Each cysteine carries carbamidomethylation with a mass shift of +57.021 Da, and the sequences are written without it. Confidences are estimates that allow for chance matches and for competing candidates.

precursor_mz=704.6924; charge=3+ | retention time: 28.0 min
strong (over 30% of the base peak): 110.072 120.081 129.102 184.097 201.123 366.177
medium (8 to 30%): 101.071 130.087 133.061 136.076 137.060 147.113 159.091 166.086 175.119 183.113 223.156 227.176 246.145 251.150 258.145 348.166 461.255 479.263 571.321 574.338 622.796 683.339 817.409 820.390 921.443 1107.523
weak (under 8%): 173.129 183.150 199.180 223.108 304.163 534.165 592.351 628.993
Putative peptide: EVHLILYHWTHSFSSQK, 99%
Modified residues: none | Elemental formula: C99H142N26O26 | Theoretical neutral mass: 2111.0589 Da | Error: -1.6 ppm | Matched intensity: 77% | Source protein: Ganglioside-induced differentiation-associated protein 1 (Gdap1, O88741) | Species: Mus musculus | Precursor neutral mass: 2111.055 Da | Order taken from the database: E1-H3, L6-Y7, S12-Q16
Peak identities:
mz,ion
110.072,imm(H)
129.102,y1-H2O+
120.081,imm(F)
366.177,b3+
201.123,a2+
348.166,b3-H2O+
147.113,y1+
159.091,imm(W)
251.150,int HL
136.076,imm(Y)
130.087,y1-NH3+
921.443,y8+
479.263,b4+
223.156,int HL-CO
683.339,y6+
258.145,y2-NH3+
461.255,b4-H2O+
101.071,imm(Q)
820.390,y7+
817.409,y13++
1107.523,y9+
227.176,int LI
574.338,b5-H2O+
622.796,y10++
199.180,int LI-CO
592.351,b5+

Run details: The sample under study is from Mus musculus. Sample conditions: strain: C57BL/6; material: brain tissue; treatment: sham (saline injection); time: 3 days after surgery; extract: succinyllysine-enriched peptides. Enzymatic digestion was performed using trypsin. Spectra were acquired by HCD fragmentation; the instrument was Q Exactive HF.